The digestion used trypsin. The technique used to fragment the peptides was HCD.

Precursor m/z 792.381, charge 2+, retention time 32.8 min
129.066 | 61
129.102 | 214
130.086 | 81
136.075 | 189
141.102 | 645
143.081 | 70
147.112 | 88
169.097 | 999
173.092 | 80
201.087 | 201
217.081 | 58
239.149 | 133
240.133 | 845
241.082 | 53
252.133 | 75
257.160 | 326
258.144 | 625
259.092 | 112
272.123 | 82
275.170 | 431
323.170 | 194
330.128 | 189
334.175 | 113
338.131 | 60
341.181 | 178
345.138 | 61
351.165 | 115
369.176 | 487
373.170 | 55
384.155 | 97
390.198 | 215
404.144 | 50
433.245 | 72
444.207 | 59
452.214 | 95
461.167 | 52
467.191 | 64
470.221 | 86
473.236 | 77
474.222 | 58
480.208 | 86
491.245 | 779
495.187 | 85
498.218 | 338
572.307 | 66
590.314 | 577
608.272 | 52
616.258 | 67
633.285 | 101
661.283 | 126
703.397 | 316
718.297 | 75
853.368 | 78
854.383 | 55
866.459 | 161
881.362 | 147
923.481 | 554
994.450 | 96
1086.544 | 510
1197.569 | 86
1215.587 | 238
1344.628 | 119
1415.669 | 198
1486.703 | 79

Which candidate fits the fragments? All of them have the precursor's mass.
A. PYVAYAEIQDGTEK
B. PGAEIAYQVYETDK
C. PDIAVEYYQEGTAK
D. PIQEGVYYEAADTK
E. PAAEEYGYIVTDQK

Answer: E, PAAEEYGYIVTDQK. b and y ions matched: 2 for A, 2 for B, 2 for C, 2 for D and 21 for E.

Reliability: 99%
Ion assignments: 147.11 y1 +K, 275.17 y2 +Q, 390.20 y3 +D, 491.25 y4 +T, 590.31 y5 +V, 703.40 y6 +I, 866.46 y7 +Y, 923.48 y8 +G, 1086.54 y9 +Y, 1215.59 y10 +E, 1344.63 y11 +E, 1415.67 y12 +A, 1486.70 y13 +A, 169.10 b2 +PA, 240.13 b3 +A, 369.18 b4 +E, 498.22 b5 +E, 661.28 b6 +Y, 718.30 b7 +G, 881.36 b8 +Y, 994.45 b9 +I, 129.10 y1-H2O, 130.09 y1-NH3, 257.16 y2-H2O, 258.14 y2-NH3, 373.17 y3-NH3, 473.24 y4-H2O, 474.22 y4-NH3, 572.31 y5-H2O, 1197.57 y10-H2O, 351.17 b4-H2O, 480.21 b5-H2O, 141.10 a2, 341.18 a4, 470.22 a5, 633.29 a6, 853.37 a8, 143.08 int(AA), 173.09 int(AE-CO), 201.09 int(AE), 217.08 int(TD), 241.08 int(EE-H2O), 259.09 int(EE), 272.12 int(AAE), 330.13 int(AEE), 334.18 int(GYI), 345.14 int(TDQ), 384.16 int(YGY), 433.25 int(GYIV), 444.21 int(VTDQ), 136.08 immonium Y